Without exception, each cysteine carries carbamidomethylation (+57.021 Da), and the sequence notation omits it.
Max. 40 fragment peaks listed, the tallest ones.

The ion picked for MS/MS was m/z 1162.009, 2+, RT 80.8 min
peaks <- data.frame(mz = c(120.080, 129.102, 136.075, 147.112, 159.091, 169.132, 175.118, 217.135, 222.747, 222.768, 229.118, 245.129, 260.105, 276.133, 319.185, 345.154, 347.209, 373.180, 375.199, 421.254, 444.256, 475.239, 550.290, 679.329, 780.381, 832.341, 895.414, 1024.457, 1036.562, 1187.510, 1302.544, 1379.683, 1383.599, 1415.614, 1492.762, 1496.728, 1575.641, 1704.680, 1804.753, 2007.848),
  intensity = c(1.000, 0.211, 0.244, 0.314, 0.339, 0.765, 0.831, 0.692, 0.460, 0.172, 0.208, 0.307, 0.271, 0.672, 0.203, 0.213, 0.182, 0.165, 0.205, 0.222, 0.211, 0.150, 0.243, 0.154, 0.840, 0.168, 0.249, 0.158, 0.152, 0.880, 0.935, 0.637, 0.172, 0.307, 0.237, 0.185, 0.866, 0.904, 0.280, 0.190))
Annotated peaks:
175.118	y1 +R
421.254	y3 +FV
550.290	y4 +E
679.329	y5 +E
780.381	y6 +T
895.414	y7 +D
1024.457	y8 +E
1187.510	y9 +Y
1302.544	y10 +D
1415.614	y11 +L
1575.641	y12 +C
1704.680	y13 +E
2007.848	y16 +GFV
245.129	b2 +LM
373.180	b4 +AG
217.135	a2
229.118	VE internal
260.105	MAG internal
276.133	AGF internal
375.199	AGFV internal
120.080	F immonium
136.075	Y immonium
Potential peptides:
1. LMAGFVECLDYEDTEEFVR | firm
Mods: only the fixed ones
Theoretical neutral mass: 2322.0184 Da
Intensity explained: 68%
Cleavages seen: 15 of 18
From protein: MKIAA0225 protein (Nup205, Q6ZQG1)
Residues: 1006-1024
Protein's organism: Mus musculus
Observed mass: 2322.003 Da
Residues whose order the peaks leave open: L1-M2, F5-V6, F17-V18

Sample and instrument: Material from Mus musculus was analysed. Sample details: material: male germ cells; fraction: fraction 1. Cleavage enzyme: trypsin. Fragmentation: HCD; instrument: Q Exactive HF.